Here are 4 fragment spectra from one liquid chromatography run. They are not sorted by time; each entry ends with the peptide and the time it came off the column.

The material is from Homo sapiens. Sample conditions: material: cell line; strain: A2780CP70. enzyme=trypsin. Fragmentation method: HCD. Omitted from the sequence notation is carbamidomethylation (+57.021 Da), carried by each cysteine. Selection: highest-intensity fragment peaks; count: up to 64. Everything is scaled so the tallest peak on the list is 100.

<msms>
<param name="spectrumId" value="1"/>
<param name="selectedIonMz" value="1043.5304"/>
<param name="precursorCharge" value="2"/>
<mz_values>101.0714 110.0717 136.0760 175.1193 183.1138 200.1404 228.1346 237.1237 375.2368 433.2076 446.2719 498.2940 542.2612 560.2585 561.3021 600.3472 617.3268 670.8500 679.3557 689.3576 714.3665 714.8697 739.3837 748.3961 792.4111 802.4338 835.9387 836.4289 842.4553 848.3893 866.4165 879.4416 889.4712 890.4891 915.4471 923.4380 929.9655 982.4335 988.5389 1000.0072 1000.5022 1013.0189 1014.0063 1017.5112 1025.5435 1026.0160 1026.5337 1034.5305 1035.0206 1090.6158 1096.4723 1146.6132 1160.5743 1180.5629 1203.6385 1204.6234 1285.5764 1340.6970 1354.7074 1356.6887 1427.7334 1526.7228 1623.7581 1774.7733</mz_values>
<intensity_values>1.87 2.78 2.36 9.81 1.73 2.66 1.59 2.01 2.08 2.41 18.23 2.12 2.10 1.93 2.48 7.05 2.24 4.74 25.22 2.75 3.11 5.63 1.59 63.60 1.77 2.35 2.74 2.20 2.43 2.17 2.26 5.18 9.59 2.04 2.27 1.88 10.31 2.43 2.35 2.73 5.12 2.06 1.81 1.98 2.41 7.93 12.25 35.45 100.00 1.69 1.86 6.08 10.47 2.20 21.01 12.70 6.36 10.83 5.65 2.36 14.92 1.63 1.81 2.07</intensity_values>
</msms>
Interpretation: QVTSSGVSHGGTVSLQDAVTR
Assignment confidence: almost certain
Also possible: none found
Assignments: a1 (101.0714) | imm. H (110.0717) | y1 (175.1193) | a2 (200.1404) | b2 (228.1346) | y3 (375.2368) | y4 (446.2719) | b6-H2O (542.2612) | b6 (560.2585) | y5 (561.3021) | y13++ (670.8500) | y6 (689.3576) | y14++ (714.3665) | y16++ (792.4111) | y7 (802.4338) | y17++ (835.9387) | y18++ (879.4416) | y8 (889.4712) | y19++ (929.9655) | y9 (988.5389) | p-H2O++ (1034.5305) | p-NH3++ (1035.0206) | y11 (1146.6132) | b13-NH3 (1180.5629) | y12 (1203.6385) | y13 (1340.6970) | y14 (1427.7334) | b17-NH3 (1623.7581)
Elution time: 104.6 minutes

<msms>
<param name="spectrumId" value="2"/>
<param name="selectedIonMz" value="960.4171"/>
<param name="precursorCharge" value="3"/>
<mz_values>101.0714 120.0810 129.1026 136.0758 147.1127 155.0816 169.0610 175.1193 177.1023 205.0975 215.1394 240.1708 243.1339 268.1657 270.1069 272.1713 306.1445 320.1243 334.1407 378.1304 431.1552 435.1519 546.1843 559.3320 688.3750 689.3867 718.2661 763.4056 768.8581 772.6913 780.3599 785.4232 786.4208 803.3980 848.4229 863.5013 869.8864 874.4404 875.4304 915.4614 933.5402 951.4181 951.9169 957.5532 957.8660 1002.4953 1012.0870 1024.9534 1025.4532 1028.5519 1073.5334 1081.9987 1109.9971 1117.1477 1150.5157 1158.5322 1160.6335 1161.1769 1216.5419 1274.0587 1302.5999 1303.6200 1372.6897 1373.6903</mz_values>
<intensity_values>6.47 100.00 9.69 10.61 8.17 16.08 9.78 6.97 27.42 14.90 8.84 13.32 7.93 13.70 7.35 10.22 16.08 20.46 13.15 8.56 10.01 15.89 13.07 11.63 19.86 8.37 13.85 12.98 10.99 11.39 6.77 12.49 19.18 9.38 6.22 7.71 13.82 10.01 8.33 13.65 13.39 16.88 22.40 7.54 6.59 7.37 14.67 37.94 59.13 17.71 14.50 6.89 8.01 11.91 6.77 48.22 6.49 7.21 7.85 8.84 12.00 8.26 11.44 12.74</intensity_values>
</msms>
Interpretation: (+42.01)-SGFDDPGIFYSDSFGGDAQADEGQARK
Assignment confidence: almost certain
Also possible: none found
Assignments: imm. Q (101.0714) | imm. F (120.0810) | y1-H2O (129.1026) | imm. Y (136.0758) | y1 (147.1127) | int(PG) (155.0816) | b2-H2O (169.0610) | int(GF-CO) (177.1023) | int(GF) (205.0975) | int(PGI) (268.1657) | int(DPG) (270.1069) | a3 (306.1445) | int(GFD) (320.1243) | b3 (334.1407) | int(FDD) (378.1304) | b4-H2O (431.1552) | int(GFDD) (435.1519) | b5-H2O (546.1843) | y5 (559.3320) | y6 (688.3750) | b7 (718.2661) | y15++ (768.8581) | y7 (803.3980) | y17++ (869.8864) | y8 (874.4404) | y18++ (951.4181) | y18++ 13C (951.9169) | y9 (1002.4953) | y19++ (1024.9534) | y19++ 13C (1025.4532) | y10 (1073.5334) | y21++ (1109.9971) | y22++ (1158.5322) | y13 (1302.5999)
Elution time: 213.0 minutes

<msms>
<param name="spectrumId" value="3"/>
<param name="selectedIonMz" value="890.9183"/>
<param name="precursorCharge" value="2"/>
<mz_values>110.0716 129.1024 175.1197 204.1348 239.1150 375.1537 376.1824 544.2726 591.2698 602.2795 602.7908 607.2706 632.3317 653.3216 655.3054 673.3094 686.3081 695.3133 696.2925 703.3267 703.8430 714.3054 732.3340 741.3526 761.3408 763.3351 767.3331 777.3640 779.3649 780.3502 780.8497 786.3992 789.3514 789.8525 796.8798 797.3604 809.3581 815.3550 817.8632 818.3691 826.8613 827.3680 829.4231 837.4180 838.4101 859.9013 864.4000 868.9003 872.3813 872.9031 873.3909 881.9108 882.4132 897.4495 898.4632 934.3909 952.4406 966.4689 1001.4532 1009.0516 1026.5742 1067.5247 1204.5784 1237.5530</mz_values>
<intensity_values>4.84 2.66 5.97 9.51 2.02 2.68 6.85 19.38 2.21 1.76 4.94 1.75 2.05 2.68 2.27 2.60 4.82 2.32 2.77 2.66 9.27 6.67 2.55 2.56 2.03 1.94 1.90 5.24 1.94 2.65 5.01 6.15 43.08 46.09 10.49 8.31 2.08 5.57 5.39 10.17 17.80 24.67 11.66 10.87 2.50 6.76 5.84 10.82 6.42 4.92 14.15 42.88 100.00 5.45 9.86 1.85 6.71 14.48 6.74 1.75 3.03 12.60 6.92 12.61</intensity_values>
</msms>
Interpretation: TSGETTHTHREPAGDGK
Assignment confidence: almost certain
Also possible: none found
Assignments: imm. H (110.0716) | y1-H2O (129.1024) | y2 (204.1348) | int(TH) (239.1150) | b4 (375.1537) | y4 (376.1824) | y6 (544.2726) | y11++ (602.7908) | y12++ (653.3216) | y7-H2O (655.3054) | y7 (673.3094) | a7 (686.3081) | b7-H2O (696.2925) | b13++ (703.3267) | y13++ (703.8430) | b7 (714.3054) | b15-H2O++ (780.3502) | b15++ (789.3514) | b15++ 13C (789.8525) | y15++ (796.8798) | b16-NH3++ (809.3581) | b8 (815.3550) | b16++ (817.8632) | b16++ 13C (818.3691) | y8 (829.4231) | p-H2O++ (881.9108) | y9 (966.4689) | y10 (1067.5247) | y11 (1204.5784) | b11 (1237.5530)
Elution time: 14.9 minutes

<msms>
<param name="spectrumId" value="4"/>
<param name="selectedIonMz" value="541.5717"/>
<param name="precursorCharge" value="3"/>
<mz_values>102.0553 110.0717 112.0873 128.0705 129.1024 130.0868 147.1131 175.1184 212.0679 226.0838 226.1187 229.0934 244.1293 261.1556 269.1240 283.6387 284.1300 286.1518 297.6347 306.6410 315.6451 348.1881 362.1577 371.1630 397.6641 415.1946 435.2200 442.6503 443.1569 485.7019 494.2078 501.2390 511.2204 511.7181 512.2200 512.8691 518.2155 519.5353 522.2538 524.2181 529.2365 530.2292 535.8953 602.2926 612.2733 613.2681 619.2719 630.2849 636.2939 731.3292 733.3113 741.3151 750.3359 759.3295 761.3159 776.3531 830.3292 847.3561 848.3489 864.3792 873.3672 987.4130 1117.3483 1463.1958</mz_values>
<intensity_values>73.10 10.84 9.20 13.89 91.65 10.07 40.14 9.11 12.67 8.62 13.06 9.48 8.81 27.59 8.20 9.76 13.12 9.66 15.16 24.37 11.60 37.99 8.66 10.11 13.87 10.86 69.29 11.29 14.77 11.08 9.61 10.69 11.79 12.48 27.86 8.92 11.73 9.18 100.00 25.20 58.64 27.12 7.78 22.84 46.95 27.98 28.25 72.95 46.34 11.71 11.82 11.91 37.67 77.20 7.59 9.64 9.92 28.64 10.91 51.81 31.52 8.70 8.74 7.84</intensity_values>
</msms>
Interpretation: ERENTENNNSSSNK
Assignment confidence: almost certain
Also possible: none found
Assignments: a1 (102.0553) | imm. R-NH3 (112.0873) | y1-H2O (129.1024) | y1-NH3 (130.0868) | y1 (147.1131) | int(NN) (229.0934) | y2-NH3 (244.1293) | y2 (261.1556) | b2-NH3 (269.1240) | b2 (286.1518) | b5-H2O++ (306.6410) | b5++ (315.6451) | y3 (348.1881) | b6-H2O++ (371.1630) | b3 (415.1946) | y4 (435.2200) | b8-NH3++ (485.7019) | b8++ (494.2078) | a4 (501.2390) | b4-H2O (511.2204) | y5 (522.2538) | b4 (529.2365) | p-NH3+++ (535.8953) | a5 (602.2926) | b5-H2O (612.2733) | y6-NH3 (619.2719) | b5 (630.2849) | y6 (636.2939) | a6 (731.3292) | y7-NH3 (733.3113) | b6-H2O (741.3151) | y7 (750.3359) | b6 (759.3295) | y8-NH3 (847.3561) | y8 (864.3792) | b7 (873.3672) | b8 (987.4130)
Elution time: 12.3 minutes